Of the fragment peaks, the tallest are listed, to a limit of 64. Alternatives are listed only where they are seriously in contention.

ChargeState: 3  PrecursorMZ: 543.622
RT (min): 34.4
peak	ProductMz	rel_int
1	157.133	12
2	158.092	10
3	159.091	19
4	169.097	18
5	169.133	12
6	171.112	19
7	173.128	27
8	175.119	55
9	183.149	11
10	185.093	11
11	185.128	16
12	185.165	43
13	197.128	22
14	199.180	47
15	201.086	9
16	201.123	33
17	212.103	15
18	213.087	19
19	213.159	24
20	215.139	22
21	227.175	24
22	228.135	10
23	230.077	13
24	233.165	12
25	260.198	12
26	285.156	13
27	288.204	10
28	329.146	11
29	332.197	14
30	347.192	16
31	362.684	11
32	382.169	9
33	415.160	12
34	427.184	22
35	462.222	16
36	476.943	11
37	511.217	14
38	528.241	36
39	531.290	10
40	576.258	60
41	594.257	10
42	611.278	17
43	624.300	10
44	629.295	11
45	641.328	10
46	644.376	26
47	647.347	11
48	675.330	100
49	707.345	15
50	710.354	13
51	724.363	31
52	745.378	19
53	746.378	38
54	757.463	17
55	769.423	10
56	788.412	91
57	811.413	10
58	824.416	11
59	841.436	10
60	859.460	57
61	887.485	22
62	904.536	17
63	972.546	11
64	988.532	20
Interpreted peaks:
mz,ion
347.192,y3
462.222,y4
576.258,y5
675.330,y6
788.412,y7
887.485,y8
988.532,y9
171.112,b2
285.156,b3
528.241,b5
641.328,b6
841.436,b8
382.169,b4-NH3
511.217,b5-NH3
624.300,b6-NH3
724.363,b7-H2O
824.416,b8-NH3
329.146,internal VND
Proposed peptide: IGNNEITVLVNDAEK (99%)
Formula: C69H117N19O26; Monoisotopic mass: 1627.8417 Da; Explained intensity: 37%; Backbone bonds with an ion: 10 of 14; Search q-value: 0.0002; Protein match: ATP synthase epsilon chain, chloroplastic (atpE, Q3C1J6); Precursor neutral mass: 1627.844 Da; Order taken from the database: I1-G2, N4-E5, A13-K15

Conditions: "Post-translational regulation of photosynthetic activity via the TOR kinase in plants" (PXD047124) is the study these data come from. Sample source (organism): Nicotiana benthamiana. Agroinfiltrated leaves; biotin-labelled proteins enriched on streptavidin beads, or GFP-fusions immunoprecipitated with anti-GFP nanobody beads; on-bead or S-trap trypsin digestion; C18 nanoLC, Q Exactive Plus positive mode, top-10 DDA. Sample details: material: leaf; treatment: biotin labelling; time: 2 h; extract: streptavidin enrichment of biotinylated proteins. Digestion was done with trypsin. Fragmented using HCD.